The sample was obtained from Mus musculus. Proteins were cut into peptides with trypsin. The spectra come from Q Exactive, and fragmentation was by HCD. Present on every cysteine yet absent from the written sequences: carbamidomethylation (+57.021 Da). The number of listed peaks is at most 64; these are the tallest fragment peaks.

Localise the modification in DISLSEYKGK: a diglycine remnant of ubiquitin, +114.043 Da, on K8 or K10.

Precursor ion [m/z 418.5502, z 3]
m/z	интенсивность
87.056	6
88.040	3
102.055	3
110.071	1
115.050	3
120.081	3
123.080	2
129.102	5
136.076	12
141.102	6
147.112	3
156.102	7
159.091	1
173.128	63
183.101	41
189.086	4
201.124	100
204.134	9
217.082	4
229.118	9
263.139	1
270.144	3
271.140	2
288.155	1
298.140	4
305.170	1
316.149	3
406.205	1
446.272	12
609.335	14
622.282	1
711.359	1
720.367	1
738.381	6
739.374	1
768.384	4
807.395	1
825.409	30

The site is K8, and the peptide is written DISLSEYK[GG]GK. Compatible with y1+ at 147.112 and y2+ at 204.134: K8. Not compatible: K10.

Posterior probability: 99%
Matched peaks: 88.040 is a1+ | 102.055 is imm. E | 129.102 is y1-H2O+ | 136.076 is imm. Y | 147.112 is y1+ | 189.086 is SE-CO internal | 201.124 is a2+ | 204.134 is y2+ | 217.082 is SE internal | 229.118 is b2+ | 288.155 is a3+ | 298.140 is b3-H2O+ | 305.170 is y4++ | 316.149 is b3+ | 406.205 is YK[GG] internal | 446.272 is y3+ | 609.335 is y4+ | 622.282 is SEYK[GG] internal | 720.367 is y5-H2O+ | 738.381 is y5+ | 807.395 is y6-H2O+ | 825.409 is y6+